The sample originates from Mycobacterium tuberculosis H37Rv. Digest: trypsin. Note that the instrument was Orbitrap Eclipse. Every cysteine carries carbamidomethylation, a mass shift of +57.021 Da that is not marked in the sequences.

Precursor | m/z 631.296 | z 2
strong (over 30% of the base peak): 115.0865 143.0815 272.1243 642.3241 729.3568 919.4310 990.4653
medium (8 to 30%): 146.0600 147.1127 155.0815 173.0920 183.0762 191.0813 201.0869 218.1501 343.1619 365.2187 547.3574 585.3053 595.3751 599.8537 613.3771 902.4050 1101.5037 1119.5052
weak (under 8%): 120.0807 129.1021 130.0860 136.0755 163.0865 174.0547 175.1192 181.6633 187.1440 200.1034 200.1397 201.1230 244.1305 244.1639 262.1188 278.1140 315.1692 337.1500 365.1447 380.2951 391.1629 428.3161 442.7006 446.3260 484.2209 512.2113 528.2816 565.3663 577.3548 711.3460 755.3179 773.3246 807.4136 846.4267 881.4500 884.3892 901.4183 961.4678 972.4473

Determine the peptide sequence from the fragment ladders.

Since the precursor at m/z 631.296 has charge 2+, its neutral mass is 1260.577 Da.

From a start of water plus a proton (19.018), the y ions read from the C-terminal end:
y1 147.1127: +128.0949 = K
y2 218.1501: +71.0374 = A
y3 365.2187: +147.0686 = F
y4 528.2816: +163.0629 = Y
y5 585.3053: +57.0237 = G
y6 642.3241: +57.0188 = G
y7 729.3568: +87.0327 = S
y8 919.4310: +190.0742 = W(+3.99)
y9 990.4653: +71.0343 = A
y10 1119.5052: +129.0399 = E
MH+ minus the last y ion: 142.08 = maybe A + A

b ions, from the N-terminus, starting at a proton (1.007):
b2 143.0815: +142.0742 = maybe A + A
b3 272.1243: +129.0428 = E
b4 343.1619: +71.0376 = A

What the steps support is {142.0742}EAW[Trp->Kynurenin]SGGYFAK; they leave the rest open.

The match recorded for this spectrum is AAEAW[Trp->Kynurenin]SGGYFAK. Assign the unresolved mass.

- AA: calculated 142.074, observed 142.0742
Peptide mass: 1260.578 Da (calculated).

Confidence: 0.90
Annotated peaks:
m/z 115.0865: a2
m/z 120.0807: immonium F
m/z 129.1021: y1-H2O
m/z 130.0860: y1-NH3
m/z 136.0755: immonium Y
m/z 143.0815: b2
m/z 147.1127: y1
m/z 173.0920: internal AE-CO
m/z 183.0762: internal AE-H2O
m/z 200.1397: y2-H2O
m/z 201.0869: internal AE
m/z 201.1230: y2-NH3
m/z 218.1501: y2
m/z 244.1305: a3
m/z 262.1188: internal AW[Trp->Kynurenin]
m/z 272.1243: b3
m/z 278.1140: internal W[Trp->Kynurenin]S
m/z 315.1692: a4
m/z 343.1619: b4
m/z 365.1447: internal SGGY
m/z 365.2187: y3
m/z 391.1629: internal EAW[Trp->Kynurenin]
m/z 528.2816: y4
m/z 585.3053: y5
m/z 642.3241: y6
m/z 711.3460: y7-H2O
m/z 729.3568: y7
m/z 901.4183: y8-H2O
m/z 902.4050: y8-NH3
m/z 919.4310: y8
m/z 990.4653: y9
m/z 1101.5037: y10-H2O
m/z 1119.5052: y10